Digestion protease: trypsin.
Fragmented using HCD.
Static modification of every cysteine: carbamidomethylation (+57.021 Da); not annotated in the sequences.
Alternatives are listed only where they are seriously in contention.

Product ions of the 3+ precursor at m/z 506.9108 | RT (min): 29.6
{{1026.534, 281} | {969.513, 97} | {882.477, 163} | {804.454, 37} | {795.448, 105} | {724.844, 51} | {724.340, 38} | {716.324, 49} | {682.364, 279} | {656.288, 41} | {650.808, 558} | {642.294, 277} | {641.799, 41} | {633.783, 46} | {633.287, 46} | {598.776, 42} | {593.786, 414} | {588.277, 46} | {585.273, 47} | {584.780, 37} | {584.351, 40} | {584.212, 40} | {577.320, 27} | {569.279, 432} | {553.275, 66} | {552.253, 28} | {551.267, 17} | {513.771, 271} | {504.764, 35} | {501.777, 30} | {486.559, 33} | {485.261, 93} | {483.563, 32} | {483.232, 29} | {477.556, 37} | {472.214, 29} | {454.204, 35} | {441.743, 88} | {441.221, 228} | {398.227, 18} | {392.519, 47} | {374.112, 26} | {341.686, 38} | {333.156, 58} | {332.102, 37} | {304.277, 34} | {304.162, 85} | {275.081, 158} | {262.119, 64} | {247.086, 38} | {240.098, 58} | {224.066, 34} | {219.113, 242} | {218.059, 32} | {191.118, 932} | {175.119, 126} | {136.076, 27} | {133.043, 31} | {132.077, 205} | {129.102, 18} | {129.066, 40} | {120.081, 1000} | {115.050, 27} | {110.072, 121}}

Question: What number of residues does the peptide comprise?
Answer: 13 residues long.

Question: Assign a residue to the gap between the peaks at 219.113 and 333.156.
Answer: Gap 114.043: asparagine (N), residue mass 114.043.

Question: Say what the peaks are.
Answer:
mz,ion
120.081,imm. F
191.118,a2
650.808,y11++
569.279,y4
593.786,y10++
1026.534,y9
682.364,y5
642.294,y11-NH3++
513.771,y9++
219.113,b2
441.221,y3
882.477,y7
275.081,internal NC
175.119,y1
110.072,imm. H
795.448,y6
969.513,y8
485.261,y8++
441.743,y7++
304.162,y2
262.119,internal FN
333.156,b3
724.844,y12++ 13C
585.273,y10-NH3++
641.799,y11-H2O++
341.686,y5++
247.086,internal NC-CO
724.340,y12++
584.780,y10-H2O++
332.102,internal NCG
504.764,y9-H2O++
218.059,internal CG
483.563,y12+++ 13C
133.043,imm. C(cam)
483.232,y12+++
552.253,y4-NH3
398.227,y6++
551.267,y4-H2O

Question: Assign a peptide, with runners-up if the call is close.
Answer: AFNCGSSLIQHER - near certain, 99%